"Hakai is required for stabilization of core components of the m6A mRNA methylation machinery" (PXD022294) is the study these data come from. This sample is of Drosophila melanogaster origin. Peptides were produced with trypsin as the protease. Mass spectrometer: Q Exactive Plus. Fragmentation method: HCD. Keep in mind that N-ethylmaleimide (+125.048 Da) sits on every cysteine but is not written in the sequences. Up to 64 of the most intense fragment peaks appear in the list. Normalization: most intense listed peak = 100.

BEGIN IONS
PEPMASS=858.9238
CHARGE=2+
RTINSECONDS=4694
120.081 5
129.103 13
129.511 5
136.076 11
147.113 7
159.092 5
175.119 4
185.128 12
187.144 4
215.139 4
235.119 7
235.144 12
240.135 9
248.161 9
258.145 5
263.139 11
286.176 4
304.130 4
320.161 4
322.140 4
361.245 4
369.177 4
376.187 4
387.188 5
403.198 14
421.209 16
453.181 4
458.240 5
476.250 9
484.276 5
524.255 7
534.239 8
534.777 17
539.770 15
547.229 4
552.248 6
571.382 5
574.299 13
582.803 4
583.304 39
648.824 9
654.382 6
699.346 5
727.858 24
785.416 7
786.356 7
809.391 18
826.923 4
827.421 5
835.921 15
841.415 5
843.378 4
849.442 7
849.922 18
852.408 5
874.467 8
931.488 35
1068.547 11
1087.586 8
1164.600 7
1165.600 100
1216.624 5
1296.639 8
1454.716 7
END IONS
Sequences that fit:
1) VYGTMPHGGYGLGLER[+10.0083] (confident, 99%)
Modified residues: a heavy SILAC label on R16; Formula: C70[13C]6H115N17[15N]4O22S; Precursor mass error: +0.1 ppm; From protein: Asparagine--tRNA ligase, cytoplasmic (AsnRS, Q9V434); Measured neutral mass: 1715.833 Da; Stretches of unproven order: G9-Y10, G11-L12, G13-E15
Peak assignments: imm Y = 136.076; y1+ = 185.128; int(PH) = 235.119; a2+ = 235.144; b2+ = 263.139; int(YGT-H2O) = 304.130; b3+ = 320.161; int(YGT) = 322.140; b4-H2O+ = 403.198; b4+ = 421.209; int(YGTM) = 453.181; y4+ = 484.276; a5+ = 524.255; b5-H2O+ = 534.239; y10++ = 534.777; b5+ = 552.248; y11-H2O++ = 574.299; y11++ = 583.304; y12++ = 648.824; y6+ = 654.382; y13++ = 699.346; y14++ = 727.858; b7+ = 786.356; y15++ = 809.391; b8+ = 843.378; prec-H2O++ = 849.922; y8+ = 874.467; y9+ = 931.488; y10+ = 1068.547; y11+ = 1165.600; y12+ = 1296.639; y14+ = 1454.716